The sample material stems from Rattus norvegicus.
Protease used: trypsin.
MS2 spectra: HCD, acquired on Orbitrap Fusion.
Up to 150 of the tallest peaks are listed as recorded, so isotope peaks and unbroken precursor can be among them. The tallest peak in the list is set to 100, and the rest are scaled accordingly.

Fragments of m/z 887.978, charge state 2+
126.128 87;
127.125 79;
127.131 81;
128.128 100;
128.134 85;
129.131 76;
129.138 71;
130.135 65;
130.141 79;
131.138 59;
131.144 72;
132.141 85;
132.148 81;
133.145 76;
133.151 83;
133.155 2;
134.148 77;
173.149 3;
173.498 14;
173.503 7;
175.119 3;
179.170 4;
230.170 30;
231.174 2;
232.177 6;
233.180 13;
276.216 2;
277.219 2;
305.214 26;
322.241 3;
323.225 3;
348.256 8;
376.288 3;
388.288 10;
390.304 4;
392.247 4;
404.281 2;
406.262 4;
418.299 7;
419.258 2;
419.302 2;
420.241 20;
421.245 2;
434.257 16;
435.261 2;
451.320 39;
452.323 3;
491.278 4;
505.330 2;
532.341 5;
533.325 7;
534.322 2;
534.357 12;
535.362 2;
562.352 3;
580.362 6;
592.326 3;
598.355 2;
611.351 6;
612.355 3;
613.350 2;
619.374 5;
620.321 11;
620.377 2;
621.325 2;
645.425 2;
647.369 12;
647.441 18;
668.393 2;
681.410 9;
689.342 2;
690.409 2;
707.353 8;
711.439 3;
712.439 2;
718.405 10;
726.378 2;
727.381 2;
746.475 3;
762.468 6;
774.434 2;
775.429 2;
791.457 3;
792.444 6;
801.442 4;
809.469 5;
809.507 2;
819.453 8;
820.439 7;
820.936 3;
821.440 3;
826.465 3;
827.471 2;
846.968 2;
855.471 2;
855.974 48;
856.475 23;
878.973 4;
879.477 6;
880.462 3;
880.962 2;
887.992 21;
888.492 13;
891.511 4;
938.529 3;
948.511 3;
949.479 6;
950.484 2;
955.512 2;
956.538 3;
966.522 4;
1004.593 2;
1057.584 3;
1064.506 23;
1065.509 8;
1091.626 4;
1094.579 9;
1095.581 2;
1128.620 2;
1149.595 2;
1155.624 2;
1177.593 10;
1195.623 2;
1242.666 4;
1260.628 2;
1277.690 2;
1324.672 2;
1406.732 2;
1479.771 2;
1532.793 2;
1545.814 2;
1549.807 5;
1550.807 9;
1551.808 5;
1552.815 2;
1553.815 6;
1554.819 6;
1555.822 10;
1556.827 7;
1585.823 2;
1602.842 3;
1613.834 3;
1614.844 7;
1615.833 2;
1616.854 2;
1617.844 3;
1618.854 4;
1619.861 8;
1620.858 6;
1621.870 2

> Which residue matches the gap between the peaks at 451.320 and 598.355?
The match is methionine (M) with oxidation: gap 147.035, residue mass 147.035.

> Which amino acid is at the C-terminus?
That is lysine (K).

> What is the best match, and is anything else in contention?
[TMTpro]-EGESLEDLM[Oxidation]K[TMTpro]
Reliability: probable

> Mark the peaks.
126.13 is reporter ion; 127.13 is reporter ion; 127.13 is reporter ion; 128.13 is reporter ion; 128.13 is reporter ion; 129.13 is reporter ion; 129.14 is reporter ion; 130.14 is reporter ion; 130.14 is reporter ion; 131.14 is reporter ion; 131.14 is reporter ion; 132.14 is reporter ion; 132.15 is reporter ion; 133.15 is reporter ion; 133.15 is reporter ion; 133.16 is reporter ion; 134.15 is reporter ion; 305.21 is whole tag; 406.26 is a1; 434.26 is b1; 435.26 is b1 13C; 451.32 is y1; 452.32 is y1 13C; 491.28 is b2; 534.36 is y2-CH4SO; 535.36 is y2-CH4SO 13C; 592.33 is a3; 598.36 is y2; 620.32 is b3; 621.33 is b3 13C; 647.44 is y3-CH4SO; 689.34 is b4-H2O; 707.35 is b4; 711.44 is y3; 712.44 is y3 13C; 762.47 is y4-CH4SO; 792.44 is a5; 820.44 is b5; 821.44 is b5 13C; 826.47 is y4; 827.47 is y4 13C; 855.97 is parent-CH4SO++; 856.48 is parent-CH4SO++ 13C; 878.97 is parent-H2O++; 879.48 is parent-H2O++ 13C; 891.51 is y5-CH4SO; 949.48 is b6; 950.48 is b6 13C; 955.51 is y5; 1004.59 is y6-CH4SO; 1064.51 is b7; 1065.51 is b7 13C; 1091.63 is y7-CH4SO; 1149.60 is a8; 1155.62 is y7; 1177.59 is b8; 1260.63 is b9-CH4SO; 1277.69 is y9-CH4SO; 1324.67 is y9-NH3

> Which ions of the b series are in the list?
b1, b2, b3, b4, b5, b6, b7 and b8.

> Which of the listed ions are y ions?
y1, y2, y3, y4, y5 and y7.